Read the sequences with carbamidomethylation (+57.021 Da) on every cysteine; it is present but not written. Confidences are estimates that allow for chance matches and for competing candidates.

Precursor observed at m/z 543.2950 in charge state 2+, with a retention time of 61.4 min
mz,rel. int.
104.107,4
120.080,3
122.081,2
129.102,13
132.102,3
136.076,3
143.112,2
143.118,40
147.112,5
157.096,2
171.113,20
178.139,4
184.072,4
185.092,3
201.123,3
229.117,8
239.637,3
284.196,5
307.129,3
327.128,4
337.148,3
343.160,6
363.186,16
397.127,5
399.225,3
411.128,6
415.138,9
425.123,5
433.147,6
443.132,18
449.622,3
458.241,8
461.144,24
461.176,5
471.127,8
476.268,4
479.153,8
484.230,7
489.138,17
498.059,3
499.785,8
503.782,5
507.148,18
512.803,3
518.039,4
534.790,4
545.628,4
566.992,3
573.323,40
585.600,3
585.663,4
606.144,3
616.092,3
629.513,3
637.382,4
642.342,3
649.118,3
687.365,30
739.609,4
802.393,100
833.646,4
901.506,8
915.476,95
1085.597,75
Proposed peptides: {"GLLDNPISEK": 0.99}
PTMs: none
Elemental formula: C47H80N12O17
Precursor mass error: -0.9 ppm
Share of listed intensity explained: 55%
Bonds covered: 7 of 9
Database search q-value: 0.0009
Protein match: Outer kinetochore KNL1 complex subunit KNL1 (KNL1, Q8NG31)
Location: 190-199
Taxon: Homo sapiens
Residues whose order the peaks leave open: G1-L2, S8-E9
Peak assignments:
y7	802.393
y8	915.476
a2	143.118
y5	573.323
y6	687.365
b2	171.113
y3	363.186
y1-H2O	129.102
y8^2+	458.241
int(LD)	229.117
int(LDN)	343.160
y1	147.112
b3	284.196
y4	476.268
int(DNP)	327.128
b4	399.225
int(IS)	201.123

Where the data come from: In terms of species, the sample is from Homo sapiens. Measurement was carried out with no protease digestion. Which instrument? Orbitrap Fusion Lumos.